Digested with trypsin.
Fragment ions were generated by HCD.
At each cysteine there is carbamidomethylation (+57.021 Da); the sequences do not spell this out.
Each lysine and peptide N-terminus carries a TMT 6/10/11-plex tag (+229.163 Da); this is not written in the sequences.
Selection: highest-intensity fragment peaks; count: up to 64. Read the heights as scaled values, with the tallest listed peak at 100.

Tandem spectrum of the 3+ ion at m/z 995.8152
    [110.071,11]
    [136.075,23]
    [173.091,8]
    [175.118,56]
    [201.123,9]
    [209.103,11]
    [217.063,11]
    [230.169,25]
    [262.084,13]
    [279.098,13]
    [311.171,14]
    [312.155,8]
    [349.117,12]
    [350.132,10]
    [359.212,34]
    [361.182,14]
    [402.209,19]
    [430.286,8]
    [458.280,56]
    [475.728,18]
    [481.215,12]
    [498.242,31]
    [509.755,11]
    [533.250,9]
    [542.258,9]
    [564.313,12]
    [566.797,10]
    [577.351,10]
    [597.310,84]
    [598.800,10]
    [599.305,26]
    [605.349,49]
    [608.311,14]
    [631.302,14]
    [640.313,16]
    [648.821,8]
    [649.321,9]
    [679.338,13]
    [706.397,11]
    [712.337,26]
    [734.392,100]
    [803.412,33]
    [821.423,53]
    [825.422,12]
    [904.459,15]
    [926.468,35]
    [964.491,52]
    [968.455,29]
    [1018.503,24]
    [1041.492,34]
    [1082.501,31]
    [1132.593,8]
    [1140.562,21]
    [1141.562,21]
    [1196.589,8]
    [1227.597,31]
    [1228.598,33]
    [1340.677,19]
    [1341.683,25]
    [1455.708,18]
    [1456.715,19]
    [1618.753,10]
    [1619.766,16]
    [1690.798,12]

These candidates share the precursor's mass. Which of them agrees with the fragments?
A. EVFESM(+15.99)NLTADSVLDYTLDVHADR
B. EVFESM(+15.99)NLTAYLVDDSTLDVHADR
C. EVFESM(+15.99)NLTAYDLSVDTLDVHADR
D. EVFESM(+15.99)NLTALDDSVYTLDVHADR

Candidate C.

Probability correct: 99%
Peaks accounted for:
110.071  Imm-H
136.075  Imm-Y
173.091  int. TA
175.118  y1
201.123  int. LS
209.103  int. HA
230.169  cleaved tag
262.084  int. M(+15.99)N
279.098  int. YD
349.117  int. SM(+15.99)N
350.132  int. AYD
359.212  b1
361.182  y3
430.286  a2
458.280  b2
481.215  y4-NH3
498.242  y4
577.351  a3
597.310  y5
605.349  b3
706.397  a4
712.337  y6
734.392  b4
803.412  b5-H2O
821.423  b5
825.422  y7
904.459  b6-CH4SO
926.468  y8
968.455  b6
1018.503  b7-CH4SO
1041.492  y9
1082.501  b7
1140.562  y10
1141.562  y10 iso1
1227.597  y11
1228.598  y11 iso1
1340.677  y12
1341.683  y12 iso1
1455.708  y13
1456.715  y13 iso1